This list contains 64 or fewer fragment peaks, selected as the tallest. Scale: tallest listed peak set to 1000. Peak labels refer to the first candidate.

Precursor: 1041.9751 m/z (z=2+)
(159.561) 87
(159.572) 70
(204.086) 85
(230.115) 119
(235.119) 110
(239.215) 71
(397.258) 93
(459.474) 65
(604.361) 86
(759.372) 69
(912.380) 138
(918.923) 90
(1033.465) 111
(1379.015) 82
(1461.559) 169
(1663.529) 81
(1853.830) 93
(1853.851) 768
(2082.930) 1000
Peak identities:
y3+ +HLK: 397.258
y6+ +D[+21.9819]QP: 759.372
y15+: 1853.830
b2+ +TQ: 230.115
b12+: 1461.559
b15++ +QPH: 912.380
y15-NH3++: 918.923
parent-NH3++: 1033.465
parent+: 2082.930
Sequence: TQPNLDNC[+57.0215]PFHDQPHLK with a sodium ion in place of a proton (+21.982 Da); the site is not settled - about even
Precursor neutral mass: 2081.936 Da

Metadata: Material from Homo sapiens was analysed. The digest was prepared with trypsin. MS/MS acquired on Q Exactive. The software merged each recognised isotope cluster into one peak at charge 1.